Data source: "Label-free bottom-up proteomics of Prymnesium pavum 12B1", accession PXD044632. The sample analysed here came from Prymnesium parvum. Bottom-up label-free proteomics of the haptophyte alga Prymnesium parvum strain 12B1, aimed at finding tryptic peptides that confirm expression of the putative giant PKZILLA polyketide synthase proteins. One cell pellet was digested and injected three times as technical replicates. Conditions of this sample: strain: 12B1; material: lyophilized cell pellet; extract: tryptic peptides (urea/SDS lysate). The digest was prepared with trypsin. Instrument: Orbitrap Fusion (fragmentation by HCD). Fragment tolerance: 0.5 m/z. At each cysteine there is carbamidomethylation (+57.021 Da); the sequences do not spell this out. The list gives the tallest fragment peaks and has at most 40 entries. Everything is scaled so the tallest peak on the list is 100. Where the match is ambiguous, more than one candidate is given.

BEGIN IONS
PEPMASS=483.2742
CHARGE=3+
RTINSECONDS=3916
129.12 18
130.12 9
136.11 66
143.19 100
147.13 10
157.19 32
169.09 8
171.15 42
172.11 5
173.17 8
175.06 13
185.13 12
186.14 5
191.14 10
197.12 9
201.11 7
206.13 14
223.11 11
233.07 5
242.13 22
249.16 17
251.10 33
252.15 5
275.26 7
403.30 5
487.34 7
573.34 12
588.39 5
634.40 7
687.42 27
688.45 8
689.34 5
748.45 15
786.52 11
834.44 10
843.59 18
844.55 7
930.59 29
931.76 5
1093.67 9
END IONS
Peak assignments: 129.12 (y1-H2O), 136.11 (imm Y), 143.19 (a2), 147.13 (y1), 171.15 (b2), 242.13 (b3), 275.26 (y2), 588.39 (y5), 786.52 (y7), 843.59 (y8), 844.55 (y8 iso1), 930.59 (y9), 931.76 (y9 iso1), 1093.67 (y10)
Potential peptides:
#1 GLALYSGPTAELKK (99%)
Molecular formula: C66H110N16O20; Calculated mass: 1446.8082 Da; Precursor error: -5.1 ppm; Explained intensity: 54%; Backbone bonds with an ion: 9 of 13; Protein match: Rab GDP dissociation inhibitor (AB1Y20_003888, A0AB34J913); Protein's organism: Prymnesium parvum; Neutral mass: 1446.801 Da